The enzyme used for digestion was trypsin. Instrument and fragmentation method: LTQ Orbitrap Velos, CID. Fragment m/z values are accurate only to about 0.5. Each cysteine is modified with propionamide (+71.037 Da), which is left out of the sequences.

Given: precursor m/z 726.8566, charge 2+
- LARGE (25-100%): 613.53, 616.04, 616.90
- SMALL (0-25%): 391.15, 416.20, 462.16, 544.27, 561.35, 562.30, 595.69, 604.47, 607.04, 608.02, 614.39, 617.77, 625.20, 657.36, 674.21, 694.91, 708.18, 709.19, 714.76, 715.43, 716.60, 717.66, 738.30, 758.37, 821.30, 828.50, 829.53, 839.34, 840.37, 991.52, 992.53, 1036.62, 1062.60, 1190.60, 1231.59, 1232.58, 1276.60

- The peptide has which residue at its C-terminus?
  K, lysine.

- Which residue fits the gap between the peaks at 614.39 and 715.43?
  Delta = 101.04; match: threonine (T) (residue mass 101.05).

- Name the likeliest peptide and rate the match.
  DM[Oxidation]QAYLTPEQLK
Assignment confidence: very strong
Not ruled out: none

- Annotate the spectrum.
  715.43 is y6, 614.39 is y5, 828.50 is y7, 991.52 is y8, 839.34 is b7, 716.60 is y6 M+1, 625.20 is b5, 738.30 is b6, 462.16 is b4, 821.30 is b7-H2O, 1062.60 is y9, 1190.60 is y10, 992.53 is y8 M+1, 840.37 is b7 M+1, 829.53 is y7 M+1, 391.15 is b3

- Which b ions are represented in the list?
  b3, b4, b5, b6 and b7.

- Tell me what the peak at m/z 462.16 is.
  The peak at m/z 462.16 is b4: the first 4 residues (DMQA), charge 1+.

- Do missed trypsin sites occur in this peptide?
  It has none.